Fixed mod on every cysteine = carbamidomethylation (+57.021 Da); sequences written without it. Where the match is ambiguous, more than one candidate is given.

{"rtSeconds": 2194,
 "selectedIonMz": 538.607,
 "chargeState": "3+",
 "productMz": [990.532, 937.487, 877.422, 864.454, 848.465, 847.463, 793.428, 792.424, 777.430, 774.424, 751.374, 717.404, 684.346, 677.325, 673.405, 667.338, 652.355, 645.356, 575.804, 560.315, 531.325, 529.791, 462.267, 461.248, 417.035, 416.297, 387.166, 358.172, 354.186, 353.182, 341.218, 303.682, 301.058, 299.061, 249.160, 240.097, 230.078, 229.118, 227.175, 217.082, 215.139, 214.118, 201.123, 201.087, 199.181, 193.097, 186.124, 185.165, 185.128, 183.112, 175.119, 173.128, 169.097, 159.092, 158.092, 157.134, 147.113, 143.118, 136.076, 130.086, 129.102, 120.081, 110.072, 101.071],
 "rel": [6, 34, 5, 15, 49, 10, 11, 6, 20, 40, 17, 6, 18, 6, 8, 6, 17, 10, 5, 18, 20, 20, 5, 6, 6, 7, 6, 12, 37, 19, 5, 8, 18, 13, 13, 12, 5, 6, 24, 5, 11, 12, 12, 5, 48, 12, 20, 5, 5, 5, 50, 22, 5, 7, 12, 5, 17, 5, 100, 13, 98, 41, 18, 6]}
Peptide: YKGN[+0.9840]GGVYGWDLKR (95%)
Theoretical neutral mass: 1612.7998 Da; Intensity explained: 29%; Bond coverage: 7 of 13; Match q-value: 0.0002; Protein match: Dolichol-phosphate mannosyltransferase subunit 1 (DPM1, O60762); Order taken from the database: Y1-N4, G5-V7, L12-K13
Peak identities: 175.119: y1+; 416.297: y3+; 531.325: y4+; 717.404: y5+; 774.424: y6+; 937.487: y7+; 575.804: y10++; 677.325: b7+; 158.092: y1-NH3+; 214.118: internal GGV; 230.078: internal GN[+0.9840]G; 358.172: internal KGN[+0.9840]G; 136.076: immonium Y; 159.092: immonium W

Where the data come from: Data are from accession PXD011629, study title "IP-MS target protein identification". The sample: material: SDS-PAGE gel band of immunoprecipitate; treatment: immunoprecipitation with monoclonal antibody; extract: antibody pull-down, in-gel digest. Enzyme used for proteolysis: trypsin. Fragmentation by HCD.